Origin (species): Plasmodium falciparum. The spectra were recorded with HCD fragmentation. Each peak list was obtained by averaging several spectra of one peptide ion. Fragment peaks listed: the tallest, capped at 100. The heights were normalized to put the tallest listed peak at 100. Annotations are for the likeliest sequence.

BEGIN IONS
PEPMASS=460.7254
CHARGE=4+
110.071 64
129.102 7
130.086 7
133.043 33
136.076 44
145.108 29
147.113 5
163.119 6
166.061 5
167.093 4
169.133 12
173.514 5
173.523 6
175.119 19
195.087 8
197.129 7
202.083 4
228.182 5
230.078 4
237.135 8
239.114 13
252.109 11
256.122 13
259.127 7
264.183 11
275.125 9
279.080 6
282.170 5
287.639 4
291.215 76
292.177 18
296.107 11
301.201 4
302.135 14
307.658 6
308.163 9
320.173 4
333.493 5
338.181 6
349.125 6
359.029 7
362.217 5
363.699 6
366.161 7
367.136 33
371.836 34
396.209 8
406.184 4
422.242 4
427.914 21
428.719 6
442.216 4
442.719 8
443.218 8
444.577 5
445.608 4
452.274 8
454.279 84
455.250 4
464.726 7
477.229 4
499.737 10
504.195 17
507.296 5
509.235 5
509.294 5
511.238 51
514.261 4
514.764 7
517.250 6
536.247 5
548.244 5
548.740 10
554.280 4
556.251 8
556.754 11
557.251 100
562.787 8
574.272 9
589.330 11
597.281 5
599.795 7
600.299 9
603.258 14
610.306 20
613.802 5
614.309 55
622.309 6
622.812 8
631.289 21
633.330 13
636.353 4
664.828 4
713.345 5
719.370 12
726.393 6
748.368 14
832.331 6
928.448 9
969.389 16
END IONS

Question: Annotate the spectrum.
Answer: 110.071 -> imm H | 133.043 -> imm C(cam) | 136.076 -> imm Y | 145.108 -> tag ion | 202.083 -> internal ND-CO | 230.078 -> internal ND | 237.135 -> internal VH | 252.109 -> internal HN | 256.122 -> b3++ | 275.125 -> internal HH | 282.170 -> b1 | 291.215 -> y1 | 307.658 -> y3++ | 333.493 -> b7+++ | 367.136 -> internal HND | 371.836 -> b8+++ | 396.209 -> b2 | 442.719 -> b6++ | 443.218 -> b6++ isotope | 454.279 -> y2 | 499.737 -> b7++ | 504.195 -> internal HHND | 511.238 -> b3 | 548.244 -> b8-H2O++ | 548.740 -> b8-NH3++ | 557.251 -> b8++ | 597.281 -> y3-NH3 | 610.306 -> b4 | 614.309 -> y3

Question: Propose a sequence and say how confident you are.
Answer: (+144.10)-HNDVHHNDIC(+57.02)YK(+144.10), firm

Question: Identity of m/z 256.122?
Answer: The ion b3++ gives the peak at m/z 256.122; it corresponds to the first 3 residues (HND), charge 2+.

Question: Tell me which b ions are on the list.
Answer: b1, b2, b3, b4, b6, b7 and b8.

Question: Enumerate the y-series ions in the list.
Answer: y1, y2 and y3.